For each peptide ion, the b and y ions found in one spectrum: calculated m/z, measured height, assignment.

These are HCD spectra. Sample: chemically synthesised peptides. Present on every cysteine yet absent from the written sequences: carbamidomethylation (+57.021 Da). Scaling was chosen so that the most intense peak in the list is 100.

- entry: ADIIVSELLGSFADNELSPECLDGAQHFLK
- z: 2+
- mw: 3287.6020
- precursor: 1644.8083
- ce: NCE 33
                m/z  relative abundance                 Ion
===========================================================
            147.113                  15                  y1
            300.155                 100                  b3
            413.239                  52                  b4
            512.308                  22                  b5
            544.324                  37                  y4
            728.383                  34                  b7
            800.441                  54                  y7
            841.467                  47                  b8
           1188.583                  22                 y10
           1414.678                  60                 y12
           1501.710                  24                 y13
//

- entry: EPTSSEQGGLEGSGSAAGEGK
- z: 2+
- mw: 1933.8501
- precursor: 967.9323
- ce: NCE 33
                m/z  relative abundance                 Ion
===========================================================
            147.113                   9                  y1
            204.134                  50                  y2
            227.103                   6                  b2
            328.150                   2                  b3
            333.177                  13                  y3
            390.198                  71                  y4
            415.182                   5                  b4
            461.235                  56                  y5
            502.214                   7                  b5
            532.273                  30                  y6
            619.305                  18                  y7
            631.257                   6                  b6
            676.326                  41                  y8
            759.316                   5                  b7
            763.358                  26                  y9
            816.337                   3                  b8
            820.380                  97                 y10
            903.411                  12               y20^2
            949.422                  61                 y11
            986.443                   6                 b10
           1062.506                  23                 y12
           1115.485                   3                 b11
           1119.528                  42                 y13
           1176.549                 100                 y14
           1304.608                  26                 y15
           1433.650                  17                 y16
           1520.682                  18                 y17
           1607.714                  11                 y18
           1708.762                   6                 y19
//

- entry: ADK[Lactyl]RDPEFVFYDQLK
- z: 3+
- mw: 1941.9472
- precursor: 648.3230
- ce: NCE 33
                m/z  relative abundance                 Ion
===========================================================
            147.113                   9                  y1
            187.071                   8                  b2
            260.197                  12                  y2
            329.661                  10                b5^2
            333.676                   1                y5^2
            378.188                   7                b6^2
            387.187                   4                  b3
            388.255                  13                  y3
            407.211                   2                y6^2
            442.709                  17                b7^2
            503.282                  32                  y4
            516.243                  15                b8^2
            543.289                   6                  b4
            565.777                   2                b9^2
            658.315                  42                  b5
            666.346                  60                  y5
            755.368                   3                  b6
            813.414                 100                  y6
            878.949                   2               y13^2
            884.411                  72                  b7
            912.483                  33                  y7
            936.462                   2               y14^2
           1031.479                  48                  b8
           1059.551                  18                  y8
           1130.548                  15                  b9
           1188.594                   2                  y9
           1277.616                   2                 b10
           1285.646                   1                 y10
//

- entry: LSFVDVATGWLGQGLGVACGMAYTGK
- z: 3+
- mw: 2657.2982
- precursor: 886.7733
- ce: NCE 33
                m/z  relative abundance                 Ion
===========================================================
            147.113                  42                  y1
            201.123                  25                  b2
            204.134                  53                  y2
            270.145                  11                y5^2
            348.192                  31                  b3
            447.260                  61                  b4
            562.287                  28                  b5
            732.393                 100                  b7
//

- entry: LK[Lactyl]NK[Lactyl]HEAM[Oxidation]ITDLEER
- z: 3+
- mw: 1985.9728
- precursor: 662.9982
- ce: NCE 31
                m/z  relative abundance                 Ion
===========================================================
            175.119                  34                  y1
            304.162                  47                  y2
            314.207                  42                  b2
            381.685                   5                y6^2
            383.216                  11                b5^2
            428.250                  11                  b3
            433.204                  22                  y3
            447.738                  42                b6^2
            483.256                  39                b7^2
            511.745                   3                y8^2
            546.288                  57                  y4
            556.774                  50                b8^2
            613.316                   2                b9^2
            628.366                  12                  b4
            661.315                  74                  y5
            680.314                  25               y11^2
            721.353                   3               b11^2
            762.363                 100                  y6
            765.425                  11                  b5
            780.372                  13               y12^2
            837.394                  35               y13^2
            875.447                  42                  y7
            894.468                   6                  b6
            906.938                   4               b14^2
            937.452                  31               y14^2
            965.505                  15                  b7
           1022.482                  15                  y8
           1093.519                  16                  y9
           1112.541                  23                  b8
           1222.562                  11                 y10
           1225.625                   2                  b9
           1326.672                   1                 b10
           1359.621                   7                 y11
//

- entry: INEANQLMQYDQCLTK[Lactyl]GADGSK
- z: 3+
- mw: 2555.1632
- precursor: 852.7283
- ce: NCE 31
                m/z  relative abundance                 Ion
===========================================================
            147.113                  49                  y1
            228.134                  21                  b2
            234.145                  13                  y2
            291.166                  13                  y3
            367.688                   2                y7^2
            406.193                  32                  y4
            418.211                   8                y8^2
            428.214                   4                  b4
            474.753                   2                y9^2
            477.230                   7                  y5
            534.252                  57                  y6
            542.257                   4                  b5
            670.315                  14                  b6
            734.368                  25                  y7
            783.400                  21                  b7
            835.416                 100                  y8
            914.440                   4                  b8
            948.500                  16                  y9
           1042.499                   9                  b9
           1064.985                   3               y18^2
           1162.020                  10               b20^2
//

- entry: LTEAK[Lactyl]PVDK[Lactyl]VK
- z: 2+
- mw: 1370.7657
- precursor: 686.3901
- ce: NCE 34
                m/z  relative abundance                 Ion
===========================================================
            147.113                   5                  y1
            215.139                   9                  b2
            246.181                   2                  y2
            344.182                   5                  b3
            379.226                   4                y6^2
            415.219                   7                  b4
            446.297                   9                  y3
            479.284                   4                y7^2
            561.324                   9                  y4
            579.324                   1                y9^2
            615.335                   2                  b5
            660.393                   3                  y5
            712.388                   2                  b6
            757.445                 100                  y6
            811.456                   2                  b7
            957.562                  14                  y7
           1028.599                  12                  y8
           1157.641                   9                  y9
           1258.689                   2                 y10
//

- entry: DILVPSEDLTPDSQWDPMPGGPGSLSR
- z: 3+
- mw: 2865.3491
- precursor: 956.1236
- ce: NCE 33
                m/z  relative abundance                 Ion
===========================================================
            175.119                  20                  y1
            229.118                  62                  b2
            262.151                   6                  y2
            337.185                  16                y7^2
            342.202                  51                  b3
            414.222                  36                y9^2
            441.271                   7                  b4
            673.363                  11                  y7
            730.384                  15                  y8
            827.437                  84                  y9
            892.407                   6               y17^2
           1055.530                 100                 y11
           1170.557                  13                 y12
           1356.636                   4                 y13
//

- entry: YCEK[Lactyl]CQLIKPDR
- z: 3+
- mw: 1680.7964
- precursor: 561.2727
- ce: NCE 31
                m/z  relative abundance                 Ion
===========================================================
            175.119                 100                  y1
            314.692                   5                y5^2
            387.199                  26                  y3
            515.279                   1                y8^2
            515.294                  44                  y4
            584.262                  12                b8^2
            628.378                  18                  y5
            741.462                   5                  y6
            869.520                   6                  y7
           1029.551                   3                  y8
//

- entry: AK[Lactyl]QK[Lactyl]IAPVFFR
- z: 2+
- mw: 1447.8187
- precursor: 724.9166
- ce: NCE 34
                m/z  relative abundance                 Ion
===========================================================
            175.119                  40                  y1
            272.160                  60                  b2
            322.187                  10                  y2
            400.219                  25                  b3
            469.256                  11                  y3
            525.311                   3                y8^2
            600.335                  24                  b4
            665.377                  72                  y5
            713.419                   6                  b5
            736.414                 100                  y6
            849.498                  94                  y7
           1049.614                  68                  y8
           1177.673                  80                  y9
//

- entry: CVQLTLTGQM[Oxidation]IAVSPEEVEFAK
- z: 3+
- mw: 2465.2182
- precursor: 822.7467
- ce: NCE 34
                m/z  relative abundance                 Ion
===========================================================
            147.113                  31                  y1
            183.113                   6                y3^2
            218.150                  15                  y2
            873.450                   6                  b8
           1148.544                 100                 b10
           1205.605                  31                 y11
           1261.628                  58                 b11
//

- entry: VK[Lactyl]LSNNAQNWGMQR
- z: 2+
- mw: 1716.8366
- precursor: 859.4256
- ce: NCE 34
                m/z  relative abundance                 Ion
===========================================================
            175.119                  40                  y1
            300.192                 100                  b2
            303.178                  15                  y2
            413.276                  23                  b3
            434.218                   9                  y3
            491.239                  37                  y4
            677.319                  26                  y5
            791.362                  27                  y6
            919.420                  31                  y7
            990.457                  27                  y8
           1104.500                  24                  y9
           1218.543                  21                 y10
           1305.575                  66                 y11
           1418.659                  72                 y12
           1618.775                   4                 y13
//

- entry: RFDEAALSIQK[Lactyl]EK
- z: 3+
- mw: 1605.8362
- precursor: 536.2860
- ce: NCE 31
                m/z  relative abundance                 Ion
===========================================================
            147.113                  35                  y1
            276.155                   6                  y2
            302.669                   6                y4^2
            310.145                  10                b5^2
            345.664                   2                b6^2
            402.727                   3                y6^2
            419.204                   9                  b3
            445.722                   6                b8^2
            476.271                  31                  y3
            502.264                   5                b9^2
            548.246                  18                  b4
            604.330                  51                  y4
            619.283                  58                  b5
            652.341                   2               y11^2
            690.321                 100                  b6
            803.405                  27                  b7
            804.446                  64                  y6
            890.437                  11                  b8
            917.530                   7                  y7
           1003.521                   2                  b9
//